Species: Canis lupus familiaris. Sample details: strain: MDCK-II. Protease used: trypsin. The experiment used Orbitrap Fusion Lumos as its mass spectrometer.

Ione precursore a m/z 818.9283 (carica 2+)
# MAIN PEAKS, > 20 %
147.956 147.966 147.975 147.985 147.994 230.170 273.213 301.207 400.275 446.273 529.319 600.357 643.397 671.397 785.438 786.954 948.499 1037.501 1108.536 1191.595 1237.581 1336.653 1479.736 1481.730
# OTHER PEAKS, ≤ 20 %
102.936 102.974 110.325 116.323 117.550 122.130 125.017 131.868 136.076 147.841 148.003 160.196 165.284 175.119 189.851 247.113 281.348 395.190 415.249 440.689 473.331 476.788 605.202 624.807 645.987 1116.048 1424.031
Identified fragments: 136.08 Y immonium, 175.12 y1, 230.17 tag ion, 273.21 a1, 301.21 b1, 400.28 b2, 446.27 y4, 529.32 b3, 600.36 b4, 643.40 a5, 671.40 b5, 785.44 b6, 948.50 b7, 1037.50 y9, 1108.54 y10, 1191.60 b9, 1237.58 y11, 1336.65 y12
Candidates:
  (tmt)-AVEAANYQDTIGR (99%)
Modified residues: a TMT 6/10/11-plex tag on the N-terminus
Precursor error: +0.1 ppm
Explained intensity: 55%
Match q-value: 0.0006
Precursor neutral mass: 1635.842 Da
Peptide ends: one end was not made by the enzyme
Order taken from the database: Q8-D9, T10-G12